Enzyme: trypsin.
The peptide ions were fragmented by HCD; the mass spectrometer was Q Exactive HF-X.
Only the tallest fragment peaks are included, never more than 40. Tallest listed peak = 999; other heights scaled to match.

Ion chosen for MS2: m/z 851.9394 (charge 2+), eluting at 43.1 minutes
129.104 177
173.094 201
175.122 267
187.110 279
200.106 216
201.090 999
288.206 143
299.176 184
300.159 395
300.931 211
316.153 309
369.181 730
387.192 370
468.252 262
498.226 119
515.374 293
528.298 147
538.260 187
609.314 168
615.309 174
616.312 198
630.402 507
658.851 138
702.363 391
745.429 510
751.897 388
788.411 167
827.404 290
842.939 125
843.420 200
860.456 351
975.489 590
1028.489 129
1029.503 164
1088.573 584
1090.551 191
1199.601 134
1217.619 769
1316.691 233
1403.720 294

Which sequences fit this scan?
#1 AEVSVELDDN[Deamidated]DKVIR, 99%

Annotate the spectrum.
a2 at 173.094; y1 at 175.122; internal-VS at 187.110; b2 at 201.090; y2 at 288.206; b3 at 300.159; internal-EVS at 316.153; b4-H2O at 369.181; b4 at 387.192; b5-H2O at 468.252; y4 at 515.374; y10(2+) at 609.314; b6 at 615.309; y5 at 630.402; y11(2+) at 658.851; y12(2+) at 702.363; y6 at 745.429; y13(2+) at 751.897; p-H2O(2+) at 842.939; b8 at 843.420; y7 at 860.456; y8 at 975.489; y9 at 1088.573; y10-H2O at 1199.601; y10 at 1217.619; y11 at 1316.691; y12 at 1403.720

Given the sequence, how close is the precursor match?
The calculated m/z equals 851.9283; accordingly, the error equals +13.0 ppm.